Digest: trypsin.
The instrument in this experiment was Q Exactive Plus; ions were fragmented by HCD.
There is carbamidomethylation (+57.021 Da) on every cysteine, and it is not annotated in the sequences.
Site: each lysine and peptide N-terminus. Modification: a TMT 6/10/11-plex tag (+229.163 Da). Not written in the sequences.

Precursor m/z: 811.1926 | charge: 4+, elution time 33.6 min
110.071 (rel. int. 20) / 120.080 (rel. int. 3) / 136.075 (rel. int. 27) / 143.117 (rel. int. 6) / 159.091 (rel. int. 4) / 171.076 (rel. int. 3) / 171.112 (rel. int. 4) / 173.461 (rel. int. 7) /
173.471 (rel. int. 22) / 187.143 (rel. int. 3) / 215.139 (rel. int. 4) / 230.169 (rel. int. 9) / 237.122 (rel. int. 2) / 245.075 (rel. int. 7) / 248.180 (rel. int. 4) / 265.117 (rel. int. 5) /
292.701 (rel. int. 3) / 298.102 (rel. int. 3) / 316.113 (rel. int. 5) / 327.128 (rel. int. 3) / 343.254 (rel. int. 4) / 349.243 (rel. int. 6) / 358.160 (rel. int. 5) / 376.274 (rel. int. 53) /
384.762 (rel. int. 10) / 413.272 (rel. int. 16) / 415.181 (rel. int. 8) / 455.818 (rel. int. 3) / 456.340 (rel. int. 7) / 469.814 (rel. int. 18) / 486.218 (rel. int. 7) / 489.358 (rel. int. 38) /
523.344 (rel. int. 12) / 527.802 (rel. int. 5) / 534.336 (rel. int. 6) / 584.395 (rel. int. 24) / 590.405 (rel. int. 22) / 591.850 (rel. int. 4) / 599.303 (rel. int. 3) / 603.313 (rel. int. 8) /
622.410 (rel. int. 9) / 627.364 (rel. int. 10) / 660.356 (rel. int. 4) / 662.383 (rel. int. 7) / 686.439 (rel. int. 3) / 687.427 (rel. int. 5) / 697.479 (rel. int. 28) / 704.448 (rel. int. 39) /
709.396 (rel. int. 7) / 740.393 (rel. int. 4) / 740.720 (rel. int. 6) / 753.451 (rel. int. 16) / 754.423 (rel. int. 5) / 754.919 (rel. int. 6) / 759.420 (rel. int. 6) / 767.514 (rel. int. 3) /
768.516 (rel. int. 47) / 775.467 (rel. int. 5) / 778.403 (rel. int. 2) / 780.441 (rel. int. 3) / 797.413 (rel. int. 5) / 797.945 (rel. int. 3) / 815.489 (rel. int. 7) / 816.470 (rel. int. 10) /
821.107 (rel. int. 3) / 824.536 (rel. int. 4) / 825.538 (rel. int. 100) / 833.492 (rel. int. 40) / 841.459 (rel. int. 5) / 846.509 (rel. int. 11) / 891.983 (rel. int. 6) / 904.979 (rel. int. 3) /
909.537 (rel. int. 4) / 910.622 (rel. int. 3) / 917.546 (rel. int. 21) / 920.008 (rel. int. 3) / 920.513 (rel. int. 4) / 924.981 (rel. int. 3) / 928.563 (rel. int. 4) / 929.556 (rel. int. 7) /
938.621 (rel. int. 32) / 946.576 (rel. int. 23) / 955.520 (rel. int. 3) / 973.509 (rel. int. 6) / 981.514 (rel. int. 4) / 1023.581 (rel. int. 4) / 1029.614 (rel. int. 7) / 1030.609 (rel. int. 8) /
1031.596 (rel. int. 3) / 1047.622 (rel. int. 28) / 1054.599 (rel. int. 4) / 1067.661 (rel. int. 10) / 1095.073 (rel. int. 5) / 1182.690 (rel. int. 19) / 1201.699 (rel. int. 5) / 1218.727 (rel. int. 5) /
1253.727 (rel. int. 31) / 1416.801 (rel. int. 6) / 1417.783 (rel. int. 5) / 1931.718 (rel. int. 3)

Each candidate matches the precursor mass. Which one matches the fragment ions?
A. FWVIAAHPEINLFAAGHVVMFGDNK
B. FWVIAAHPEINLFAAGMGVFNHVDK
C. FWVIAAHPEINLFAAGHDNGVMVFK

Answer: C
The matched b and y ions number 12 for A, 13 for B and 19 for C.

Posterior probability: 90%
Peak annotations:
110.07 immonium H
120.08 immonium F
159.09 immonium W
230.17 whole tag
349.24 a1
376.27 y1
523.34 y2
527.80 b7 2+
622.41 y3
662.38 b3
740.39 b18 3+
753.45 y4
775.47 b4
778.40 b19 3+
797.41 b20 3+
846.51 b5
909.54 y6
917.55 b6
920.01 b14 2+
920.51 b14 2+ iso1
924.98 y15 2+
955.52 b15 2+
981.51 y16 2+
1023.58 y7
1054.60 b7